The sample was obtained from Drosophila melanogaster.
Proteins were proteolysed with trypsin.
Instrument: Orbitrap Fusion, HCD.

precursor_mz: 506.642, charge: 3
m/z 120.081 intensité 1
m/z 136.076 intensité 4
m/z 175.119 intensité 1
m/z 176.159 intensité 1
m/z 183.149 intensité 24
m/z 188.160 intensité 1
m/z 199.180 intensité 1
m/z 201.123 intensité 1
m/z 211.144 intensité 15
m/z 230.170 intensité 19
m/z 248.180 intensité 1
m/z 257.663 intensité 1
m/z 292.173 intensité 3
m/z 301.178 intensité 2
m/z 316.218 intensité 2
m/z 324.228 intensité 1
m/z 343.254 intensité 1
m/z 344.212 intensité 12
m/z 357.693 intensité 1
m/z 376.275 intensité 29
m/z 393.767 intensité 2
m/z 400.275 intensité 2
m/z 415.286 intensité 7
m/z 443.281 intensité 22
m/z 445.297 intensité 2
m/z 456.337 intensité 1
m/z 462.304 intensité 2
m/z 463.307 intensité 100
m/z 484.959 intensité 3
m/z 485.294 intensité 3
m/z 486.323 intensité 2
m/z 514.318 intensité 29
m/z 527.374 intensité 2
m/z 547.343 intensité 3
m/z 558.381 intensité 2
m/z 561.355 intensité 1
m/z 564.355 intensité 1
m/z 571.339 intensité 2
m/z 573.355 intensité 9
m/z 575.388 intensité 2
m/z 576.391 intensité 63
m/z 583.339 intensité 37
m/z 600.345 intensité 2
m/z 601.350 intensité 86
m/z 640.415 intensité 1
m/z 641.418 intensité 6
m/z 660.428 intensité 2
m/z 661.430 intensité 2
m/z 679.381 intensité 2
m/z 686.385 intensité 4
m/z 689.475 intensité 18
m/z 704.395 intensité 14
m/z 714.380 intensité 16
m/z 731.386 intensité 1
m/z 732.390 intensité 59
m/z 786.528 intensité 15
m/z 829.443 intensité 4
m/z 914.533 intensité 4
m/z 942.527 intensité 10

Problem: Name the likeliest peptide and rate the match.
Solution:
* (+229.16)-NVASMPLISK(+229.16), 99%

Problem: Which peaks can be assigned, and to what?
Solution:
376.275,y1
463.307,y2
576.391,y3
689.475,y4
786.528,y5
393.767,y5^2
344.212,b1
443.281,b2
514.318,b3
601.350,b4
732.390,b5
829.443,b6
942.527,b7
445.297,y2-H2O
558.381,y3-H2O
583.339,b4-H2O
714.380,b5-H2O
316.218,a1
415.286,a2
486.323,a3
573.355,a4
704.395,a5
914.533,a7
183.149,PL-CO internal
201.123,IS internal
211.144,PL internal
324.228,PLI internal
230.170,cleaved tag

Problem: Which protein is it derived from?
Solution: Uncharacterized protein DmX (Rbcn-3A, Q24593), residues 1568 to 1577.

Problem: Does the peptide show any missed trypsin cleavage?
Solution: None present.

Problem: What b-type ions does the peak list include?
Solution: b1, b2, b3, b4, b5, b6 and b7.